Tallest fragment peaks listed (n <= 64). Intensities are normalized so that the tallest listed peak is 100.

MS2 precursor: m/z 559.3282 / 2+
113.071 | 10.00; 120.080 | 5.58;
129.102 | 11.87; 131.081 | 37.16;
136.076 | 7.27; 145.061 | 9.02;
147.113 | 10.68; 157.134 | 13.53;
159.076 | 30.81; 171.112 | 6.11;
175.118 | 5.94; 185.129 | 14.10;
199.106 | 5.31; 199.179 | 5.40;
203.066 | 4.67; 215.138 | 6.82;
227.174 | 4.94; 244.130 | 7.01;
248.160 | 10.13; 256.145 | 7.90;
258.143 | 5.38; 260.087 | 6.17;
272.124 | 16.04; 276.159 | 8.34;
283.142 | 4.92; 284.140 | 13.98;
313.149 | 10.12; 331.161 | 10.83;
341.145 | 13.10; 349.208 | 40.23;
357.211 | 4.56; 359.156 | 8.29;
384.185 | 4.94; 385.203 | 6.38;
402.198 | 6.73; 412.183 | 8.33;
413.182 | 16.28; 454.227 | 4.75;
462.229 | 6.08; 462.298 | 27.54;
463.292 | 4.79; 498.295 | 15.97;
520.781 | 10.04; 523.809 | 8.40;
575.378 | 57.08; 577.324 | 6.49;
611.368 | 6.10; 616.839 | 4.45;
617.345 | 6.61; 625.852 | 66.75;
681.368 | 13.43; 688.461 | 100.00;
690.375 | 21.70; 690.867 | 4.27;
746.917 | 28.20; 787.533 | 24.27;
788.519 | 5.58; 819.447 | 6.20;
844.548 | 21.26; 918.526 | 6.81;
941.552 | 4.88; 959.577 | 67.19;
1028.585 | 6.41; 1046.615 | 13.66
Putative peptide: ASN(deam)GVILITTK 99%
Chemical formula: C49H88N12O17
Calculated mass: 1116.6390 Da
Intensity explained: 52%
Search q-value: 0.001
Precursor neutral mass: 1116.642 Da
Ions assigned:
129.102 y1-H2O
131.081 a2
147.113 y1
159.076 b2
199.179 int(IL-CO)
203.066 int(SN(deam))
215.138 int(IT)
227.174 int(IL)
248.160 y2
260.087 int(SN(deam)G)
272.124 int(N(deam)GV)
349.208 y3
359.156 int(SN(deam)GV)
412.183 b5-H2O
523.809 y10²⁺
575.378 y5
688.461 y6
787.533 y7
844.548 y8
959.577 y9
1046.615 y10

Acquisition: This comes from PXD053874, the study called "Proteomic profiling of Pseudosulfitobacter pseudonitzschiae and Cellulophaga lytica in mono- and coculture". Organisms in this study: Cellulophaga lytica and Pseudosulfitobacter pseudonitzschiae. Recorded for this sample: material: cells from agar colonies; medium: RMAR agar (1.2% agar). The digestion used trypsin. The fragmentation method was HCD, and the measurements were made on Orbitrap Exploris 480.